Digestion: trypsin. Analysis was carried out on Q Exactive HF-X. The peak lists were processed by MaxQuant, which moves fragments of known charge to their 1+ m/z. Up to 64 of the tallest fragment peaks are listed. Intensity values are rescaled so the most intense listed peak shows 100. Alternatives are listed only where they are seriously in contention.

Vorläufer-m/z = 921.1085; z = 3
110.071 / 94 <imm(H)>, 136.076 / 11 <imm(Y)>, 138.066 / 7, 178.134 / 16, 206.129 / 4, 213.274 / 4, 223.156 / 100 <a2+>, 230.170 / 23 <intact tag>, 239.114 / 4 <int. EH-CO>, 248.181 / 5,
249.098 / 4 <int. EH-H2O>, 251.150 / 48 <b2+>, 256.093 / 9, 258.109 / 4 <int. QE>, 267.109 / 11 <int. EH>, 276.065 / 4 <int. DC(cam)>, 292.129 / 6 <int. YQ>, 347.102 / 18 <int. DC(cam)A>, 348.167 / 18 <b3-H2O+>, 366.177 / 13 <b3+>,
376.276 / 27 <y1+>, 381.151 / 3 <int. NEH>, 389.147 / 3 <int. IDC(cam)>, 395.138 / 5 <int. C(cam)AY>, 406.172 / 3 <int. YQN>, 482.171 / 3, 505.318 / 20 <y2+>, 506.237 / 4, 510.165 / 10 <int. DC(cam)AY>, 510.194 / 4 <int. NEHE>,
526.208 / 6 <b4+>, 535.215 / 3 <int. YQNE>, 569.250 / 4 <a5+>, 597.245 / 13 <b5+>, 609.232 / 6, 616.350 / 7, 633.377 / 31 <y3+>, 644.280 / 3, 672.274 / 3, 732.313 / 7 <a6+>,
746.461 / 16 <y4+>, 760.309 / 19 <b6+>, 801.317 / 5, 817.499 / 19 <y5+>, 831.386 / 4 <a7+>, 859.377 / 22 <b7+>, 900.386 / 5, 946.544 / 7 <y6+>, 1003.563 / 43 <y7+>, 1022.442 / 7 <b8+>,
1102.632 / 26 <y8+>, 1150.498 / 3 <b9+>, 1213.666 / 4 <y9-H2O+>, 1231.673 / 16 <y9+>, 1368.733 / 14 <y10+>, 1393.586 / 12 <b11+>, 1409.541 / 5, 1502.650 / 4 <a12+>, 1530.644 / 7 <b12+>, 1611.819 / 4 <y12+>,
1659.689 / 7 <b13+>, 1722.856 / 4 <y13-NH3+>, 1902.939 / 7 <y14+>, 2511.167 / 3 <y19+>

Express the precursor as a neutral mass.
2760.304 Da, found by subtracting 1.00728 from the m/z and multiplying the difference by 3.

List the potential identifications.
{"HIDC(cam)AYVYQNEHEVGEAIQEK(tmt)": "confident"}

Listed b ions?
b2, b3, b4, b5, b6, b7, b8, b9, b11, b12 and b13.